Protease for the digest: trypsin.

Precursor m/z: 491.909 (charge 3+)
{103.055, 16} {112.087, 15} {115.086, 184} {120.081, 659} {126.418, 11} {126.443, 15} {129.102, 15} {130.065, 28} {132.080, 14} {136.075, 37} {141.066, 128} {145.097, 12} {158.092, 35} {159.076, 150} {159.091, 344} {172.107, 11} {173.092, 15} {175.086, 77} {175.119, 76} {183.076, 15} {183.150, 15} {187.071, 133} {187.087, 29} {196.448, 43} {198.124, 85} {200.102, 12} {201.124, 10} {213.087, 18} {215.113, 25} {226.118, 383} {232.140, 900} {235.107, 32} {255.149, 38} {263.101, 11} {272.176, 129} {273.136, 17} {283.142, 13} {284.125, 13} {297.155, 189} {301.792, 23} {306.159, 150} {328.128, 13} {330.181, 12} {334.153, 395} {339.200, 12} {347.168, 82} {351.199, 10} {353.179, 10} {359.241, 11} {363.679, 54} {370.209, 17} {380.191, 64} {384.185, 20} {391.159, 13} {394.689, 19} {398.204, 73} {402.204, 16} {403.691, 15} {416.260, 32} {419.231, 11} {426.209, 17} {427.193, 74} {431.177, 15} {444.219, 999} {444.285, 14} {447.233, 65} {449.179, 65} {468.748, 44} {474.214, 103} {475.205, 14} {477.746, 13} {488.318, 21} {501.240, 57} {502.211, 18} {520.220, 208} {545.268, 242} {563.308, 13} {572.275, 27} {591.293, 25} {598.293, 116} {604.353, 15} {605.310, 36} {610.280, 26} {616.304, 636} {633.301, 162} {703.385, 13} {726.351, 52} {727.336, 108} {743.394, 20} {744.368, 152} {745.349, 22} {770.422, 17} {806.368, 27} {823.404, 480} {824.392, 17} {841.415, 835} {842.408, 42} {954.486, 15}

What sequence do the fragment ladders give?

Precursor (3+) at m/z 491.909: neutral mass 1472.705 Da.

y ions in order from the C-terminus, measured from water plus a proton (19.018):
y1 175.119: +156.101 = R
y2 232.140: +57.021 = G
y3 347.168: +115.028 = D
y4 444.219: +97.051 = P
y5 545.268: +101.049 = T
y6 616.304: +71.036 = A
y7 744.368: +128.064 = Q
y8 841.415: +97.047 = P
y9 954.486: +113.071 = L/I
Step from the last y ion to MH+: 519.23 = an open gap

With a proton (1.007) as the starting point, the b ladder from the N-terminus reads:
b? 187.071: +186.064 = a gap that could be W, or A + D, or E + G
b? 520.220: +333.149 = a gap that could be F + W
b? 633.301: +113.081 = L/I

These steps get as far as <186.064><333.149>LPQATPDGR, leaving the gaps open. L = Leu or Ile.

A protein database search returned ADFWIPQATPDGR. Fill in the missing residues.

Gap 186.064 -> AD (186.064)
Gap 333.149 -> FW (333.148)
Whole peptide: calculated 1472.705 Da, measured 1472.705.

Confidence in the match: 99%
Fragment annotation:
- Imm-R-NH3, 112.09
- Imm-F, 120.08
- internal-AT-CO, 145.10
- y1-NH3, 158.09
- a2, 159.08
- Imm-W, 159.09
- internal-QA-CO, 172.11
- internal-AT, 173.09
- y1, 175.12
- b2, 187.07
- internal-PQ-CO, 198.12
- internal-QA, 200.10
- internal-PD, 213.09
- y2-NH3, 215.11
- internal-PQ, 226.12
- y2, 232.14
- internal-DF-CO, 235.11
- internal-DF, 263.10
- y5++, 273.14
- internal-PQA, 297.16
- internal-FW-CO, 306.16
- internal-FW, 334.15
- internal-IPQ, 339.20
- y3, 347.17
- y7-H2O++, 363.68
- internal-PQAT, 398.20
- y4-H2O, 426.21
- y4-NH3, 427.19
- y4, 444.22
- internal-DFW, 449.18
- y9-H2O++, 468.75
- y9++, 477.75
- b4-H2O, 502.21
- b4, 520.22
- y5, 545.27
- y6-H2O, 598.29
- a5, 605.31
- internal-PQATPD, 610.28
- y6, 616.30
- b5, 633.30
- y7-H2O, 726.35
- y7-NH3, 727.34
- y7, 744.37
- y8-H2O, 823.40
- y8-NH3, 824.39
- y8, 841.42
- y9, 954.49